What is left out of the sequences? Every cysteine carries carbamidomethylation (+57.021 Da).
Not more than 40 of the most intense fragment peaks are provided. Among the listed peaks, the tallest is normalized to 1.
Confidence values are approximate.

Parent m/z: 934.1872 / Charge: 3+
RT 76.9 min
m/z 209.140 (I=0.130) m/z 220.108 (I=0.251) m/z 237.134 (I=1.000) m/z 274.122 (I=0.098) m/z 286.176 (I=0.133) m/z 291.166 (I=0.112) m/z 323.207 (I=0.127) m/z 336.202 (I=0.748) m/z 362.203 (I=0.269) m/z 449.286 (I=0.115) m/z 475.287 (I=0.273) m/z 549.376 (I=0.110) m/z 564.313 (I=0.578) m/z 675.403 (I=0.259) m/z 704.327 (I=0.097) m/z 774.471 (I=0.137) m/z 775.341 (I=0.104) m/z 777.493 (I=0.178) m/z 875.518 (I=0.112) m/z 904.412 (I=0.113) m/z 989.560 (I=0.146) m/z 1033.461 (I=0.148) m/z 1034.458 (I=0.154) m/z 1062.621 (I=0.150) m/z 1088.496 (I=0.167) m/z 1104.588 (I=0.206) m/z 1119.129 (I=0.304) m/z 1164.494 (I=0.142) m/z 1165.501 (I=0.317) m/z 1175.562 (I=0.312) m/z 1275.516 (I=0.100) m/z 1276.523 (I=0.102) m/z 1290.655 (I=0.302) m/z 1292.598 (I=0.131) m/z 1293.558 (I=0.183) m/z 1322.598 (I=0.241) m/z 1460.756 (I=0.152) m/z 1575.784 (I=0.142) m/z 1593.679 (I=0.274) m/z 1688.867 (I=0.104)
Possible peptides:
- VHVIDPPKIILDGLDADNTVTVIAGSK - 0.99
Mods: none
Calculated mass: 2799.5382 Da
Matched intensity: 61%
Bonds covered: 16 of 26
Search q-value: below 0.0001
Species: Mus musculus
Observed mass: 2799.540 Da
Order taken from the database: V1-H2, P6-I10, G13-L14, D15-A16, T21-V22, G25-K27
Annotation: [(209.14, "a2"), (237.13, "b2"), (291.17, "y3"), (323.21, "int(PPK)"), (336.20, "b3"), (362.20, "y4"), (449.29, "b4"), (475.29, "y5"), (549.38, "int(PPKII)"), (564.31, "b5"), (675.40, "y7"), (774.47, "y8"), (875.52, "y9"), (989.56, "y10"), (1104.59, "y11"), (1119.13, "y22++"), (1290.66, "y13"), (1460.76, "y15"), (1575.78, "y16"), (1688.87, "y17")]

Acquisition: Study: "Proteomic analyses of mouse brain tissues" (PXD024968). Material from Mus musculus was analysed. Tissue proteins run briefly into an SDS-PAGE gel, single band excised, trypsin digested; label-free shotgun LC-MS/MS on a Q Exactive HF; Mascot search against mouse SwissProt. The proteins were cleaved with trypsin. The mass spectrometer used was Q Exactive HF, with HCD as the fragmentation method.